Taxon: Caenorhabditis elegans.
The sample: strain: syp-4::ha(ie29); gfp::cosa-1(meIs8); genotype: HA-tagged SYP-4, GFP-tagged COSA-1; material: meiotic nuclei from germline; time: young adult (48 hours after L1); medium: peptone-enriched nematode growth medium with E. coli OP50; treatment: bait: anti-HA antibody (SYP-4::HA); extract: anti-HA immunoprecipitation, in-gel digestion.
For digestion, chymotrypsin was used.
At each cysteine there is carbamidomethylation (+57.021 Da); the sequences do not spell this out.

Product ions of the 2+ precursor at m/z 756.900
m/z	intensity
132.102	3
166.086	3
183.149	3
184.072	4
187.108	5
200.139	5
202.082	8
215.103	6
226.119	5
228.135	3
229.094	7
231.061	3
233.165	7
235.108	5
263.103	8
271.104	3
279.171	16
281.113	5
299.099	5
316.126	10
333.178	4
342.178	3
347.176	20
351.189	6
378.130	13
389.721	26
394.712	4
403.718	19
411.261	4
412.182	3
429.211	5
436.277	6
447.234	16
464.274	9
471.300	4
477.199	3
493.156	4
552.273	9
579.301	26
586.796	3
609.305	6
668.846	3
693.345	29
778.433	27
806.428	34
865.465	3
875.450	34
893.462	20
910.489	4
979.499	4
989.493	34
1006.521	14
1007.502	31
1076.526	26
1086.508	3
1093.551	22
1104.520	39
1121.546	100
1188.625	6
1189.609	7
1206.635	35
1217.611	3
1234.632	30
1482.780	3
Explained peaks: 132.10 y1; 279.17 y2; 351.19 b3; 464.27 b4; 579.30 b5; 693.35 b6; 347.18 b6^2; 806.43 b7; 403.72 b7^2; 893.46 b8; 447.23 b8^2; 1007.50 b9; 1121.55 b10; 1234.63 b11; 333.18 b3-H2O; 394.71 b7-H2O^2; 875.45 b8-H2O; 989.49 b9-H2O; 1104.52 b10-NH3; 552.27 b10-H2O^2; 1217.61 b11-NH3; 609.31 b11-NH3^2; 436.28 a4; 778.43 a7; 865.47 a8; 1093.55 a10; 1206.64 a11; 184.07 internal SN-H2O; 200.14 internal NI-CO; 202.08 internal SN; 228.14 internal NI; 229.09 internal NN; 316.13 internal SNN; 342.18 internal NNL; 429.21 internal NISN
Suggested sequence: RGHLDNISNNLFL
Posterior probability: 99%
Runners-up: none
Mods: none | Molecular formula: C66H105N21O20 | Intensity explained: 77% | Taxon: Caenorhabditis elegans